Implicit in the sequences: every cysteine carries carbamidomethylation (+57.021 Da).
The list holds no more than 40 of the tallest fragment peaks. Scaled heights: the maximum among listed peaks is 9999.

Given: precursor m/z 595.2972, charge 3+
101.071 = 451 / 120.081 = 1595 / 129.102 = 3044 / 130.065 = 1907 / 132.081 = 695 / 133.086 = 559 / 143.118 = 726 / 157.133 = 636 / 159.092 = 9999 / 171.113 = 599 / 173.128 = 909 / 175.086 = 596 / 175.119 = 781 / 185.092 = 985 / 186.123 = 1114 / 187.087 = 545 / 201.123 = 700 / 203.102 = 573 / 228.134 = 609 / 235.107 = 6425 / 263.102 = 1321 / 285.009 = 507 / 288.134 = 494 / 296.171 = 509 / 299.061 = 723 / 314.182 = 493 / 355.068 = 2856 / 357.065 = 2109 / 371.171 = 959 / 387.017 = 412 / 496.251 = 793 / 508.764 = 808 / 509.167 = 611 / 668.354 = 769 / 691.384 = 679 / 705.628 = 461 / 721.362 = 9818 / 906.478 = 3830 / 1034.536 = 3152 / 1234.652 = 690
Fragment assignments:
  159.092 imm(W)
  721.362 y6
  235.107 a2
  906.478 y8
  1034.536 y9
  120.081 imm(F)
  263.102 b2
  186.123 int(GK)
  185.092 int(TT-H2O)
  173.128 int(TV-CO)
  508.764 y9-H2O++
  496.251 y4
  175.119 y1
  668.354 y12++
  201.123 int(TV)
  1234.652 y11
  228.134 int(VQ)
  203.102 int(TT)
  288.134 int(WT)
  314.182 int(QGK)
  101.071 imm(Q)
Possible sequences:
1. DFWTTVQGKPQSSFR: 99%
Calculated mass: 1782.8689 Da | Error: +0.5 ppm | Intensity explained: 71% | Cleavages seen: 8 of 14 | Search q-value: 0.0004 | Species: Synechocystis sp. | Measured neutral mass: 1782.870 Da | Residues whose order the peaks leave open: D1-F2, T5-V6, G8-K9, P10-Q11, S12-F14

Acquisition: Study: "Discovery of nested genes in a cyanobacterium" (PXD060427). Material from Synechocystis sp. PCC 6803 was analysed. High-density culture, rhamnose induction 24 h, bead lysis, DDM solubilisation, anti-FLAG M2 co-IP, FLAG peptide elution; Lys-C/trypsin digestion, StageTip cleanup; EASY-nLC 1200 C18 36 min gradient, Q Exactive HF DDA top7 HCD. Proteins were subjected to digestion with trypsin. Note that the instrument was Q Exactive HF. Peaks come from MaxQuant's processed lists, in which most multiply charged fragments are given as 1+.